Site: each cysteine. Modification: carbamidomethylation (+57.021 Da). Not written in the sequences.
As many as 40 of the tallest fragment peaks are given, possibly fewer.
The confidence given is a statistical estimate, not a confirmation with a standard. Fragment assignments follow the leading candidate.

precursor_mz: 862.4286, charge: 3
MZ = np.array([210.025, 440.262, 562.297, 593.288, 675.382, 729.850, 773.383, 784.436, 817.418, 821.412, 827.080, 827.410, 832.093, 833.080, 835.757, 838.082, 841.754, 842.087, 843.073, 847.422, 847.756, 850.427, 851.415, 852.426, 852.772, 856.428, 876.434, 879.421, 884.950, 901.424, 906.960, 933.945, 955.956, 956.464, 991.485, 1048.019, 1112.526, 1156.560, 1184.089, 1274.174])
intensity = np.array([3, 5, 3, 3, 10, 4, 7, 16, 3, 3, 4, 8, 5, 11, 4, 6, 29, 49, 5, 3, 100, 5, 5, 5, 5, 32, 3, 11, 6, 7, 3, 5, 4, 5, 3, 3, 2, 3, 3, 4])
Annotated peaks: b9-H2O++ at 440.262 | y6+ at 562.297 | y11++ at 593.288 | y7+ at 675.382 | y13++ at 729.850 | b8+ at 784.436 | parent-H2O+++ at 856.428 | y16++ at 901.424 | b17++ at 955.956 | b17++ isotope at 956.464
Leading candidate: RGGVSVIDLTELCPIFDISGTAAR with a calcium ion in place of two protons (+37.947 Da); the site is not settled 40%; else something unlisted 60%
Measured neutral mass: 2584.264 Da

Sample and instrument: Protease for the digest: trypsin. Mass spectrometer: Q Exactive.